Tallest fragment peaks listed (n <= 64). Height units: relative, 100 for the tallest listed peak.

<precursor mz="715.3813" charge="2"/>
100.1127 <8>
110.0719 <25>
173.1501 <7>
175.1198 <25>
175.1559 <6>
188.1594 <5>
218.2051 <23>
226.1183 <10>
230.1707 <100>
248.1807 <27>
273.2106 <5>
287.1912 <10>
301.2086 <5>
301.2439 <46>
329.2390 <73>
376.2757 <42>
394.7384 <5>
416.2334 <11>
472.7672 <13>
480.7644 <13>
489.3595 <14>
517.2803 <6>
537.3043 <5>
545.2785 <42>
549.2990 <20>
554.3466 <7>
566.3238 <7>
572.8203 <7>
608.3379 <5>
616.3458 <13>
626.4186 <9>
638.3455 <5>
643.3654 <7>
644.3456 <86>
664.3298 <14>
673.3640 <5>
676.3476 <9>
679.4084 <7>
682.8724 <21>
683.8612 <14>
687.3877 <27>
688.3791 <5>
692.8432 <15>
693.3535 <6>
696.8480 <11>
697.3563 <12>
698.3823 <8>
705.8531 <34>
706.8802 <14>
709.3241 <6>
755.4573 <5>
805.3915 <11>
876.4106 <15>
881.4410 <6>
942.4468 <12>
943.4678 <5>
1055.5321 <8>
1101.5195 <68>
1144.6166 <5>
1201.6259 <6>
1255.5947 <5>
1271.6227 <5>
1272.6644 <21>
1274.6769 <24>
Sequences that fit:
1. [+229.1629]-VPQPDDSTSVR: 95%
PTMs: a TMT 6/10/11-plex tag on the N-terminus; Theoretical neutral mass: 1428.7412 Da; Precursor mass error: +4.8 ppm; Share of listed intensity explained: 34%; Bond coverage: 5 of 10; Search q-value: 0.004; Protein: Protein O-glucosyltransferase 3 (Poglut3, Q566E5); Location: 486-496; Organism: Rattus norvegicus; Residues whose order the peaks leave open: P2-Q3, P4-D5, S7-V10
Peaks accounted for: 175.1198 y_1, 230.1707 cleaved tag, 301.2439 a_1, 329.2390 b_1, 549.2990 y_5, 554.3466 b_3, 664.3298 y_6, 876.4106 y_8, 881.4410 b_6, 1101.5195 y_10

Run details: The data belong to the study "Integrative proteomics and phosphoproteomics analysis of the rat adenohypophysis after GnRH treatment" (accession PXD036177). Sample source (organism): Rattus norvegicus. Recorded for this sample: material: adenohypophysis; multiplexed conditions: negative control and GnRH (gonadorelin) treated. The protease here was trypsin. The instrument in this experiment was Q Exactive HF; ions were fragmented by HCD.